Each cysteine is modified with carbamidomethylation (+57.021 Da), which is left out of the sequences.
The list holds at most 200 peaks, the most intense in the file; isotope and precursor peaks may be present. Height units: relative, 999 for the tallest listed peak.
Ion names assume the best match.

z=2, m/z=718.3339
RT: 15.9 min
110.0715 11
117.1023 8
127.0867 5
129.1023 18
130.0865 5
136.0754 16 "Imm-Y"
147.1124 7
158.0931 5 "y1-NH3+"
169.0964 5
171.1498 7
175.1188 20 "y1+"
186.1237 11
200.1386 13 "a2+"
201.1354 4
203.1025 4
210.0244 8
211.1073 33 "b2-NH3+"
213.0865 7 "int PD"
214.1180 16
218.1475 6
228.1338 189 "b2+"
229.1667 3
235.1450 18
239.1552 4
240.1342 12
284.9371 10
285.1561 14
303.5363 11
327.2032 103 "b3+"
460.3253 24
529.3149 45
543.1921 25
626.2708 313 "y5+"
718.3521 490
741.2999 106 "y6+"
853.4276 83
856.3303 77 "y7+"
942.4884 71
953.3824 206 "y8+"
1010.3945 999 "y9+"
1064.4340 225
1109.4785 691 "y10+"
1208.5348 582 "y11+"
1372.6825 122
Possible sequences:
1. VQVVGPDDGYCAR (prob. 99%)
Modifications: only the fixed ones | Elemental formula: C60H94N18O21S | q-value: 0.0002 | Protein: Translation initiation factor eIF2B subunit gamma (CHLRE_03g207825v5, A0A2K3DZS7) | Position in protein: 350-362 | Taxon: Chlamydomonas reinhardtii | Precursor neutral mass: 1434.653 Da | Residues whose order the peaks leave open: V1-Q2, G9-A12

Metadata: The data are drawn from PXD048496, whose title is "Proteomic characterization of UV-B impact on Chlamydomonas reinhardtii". Organism of origin: Chlamydomonas reinhardtii. Recorded for this sample: material: cells, membrane-enriched pellet; treatment: UV-B; time: 16 h; medium: High Salt Medium. The protein sample was treated with trypsin for digestion. Note that the instrument was Q Exactive HF.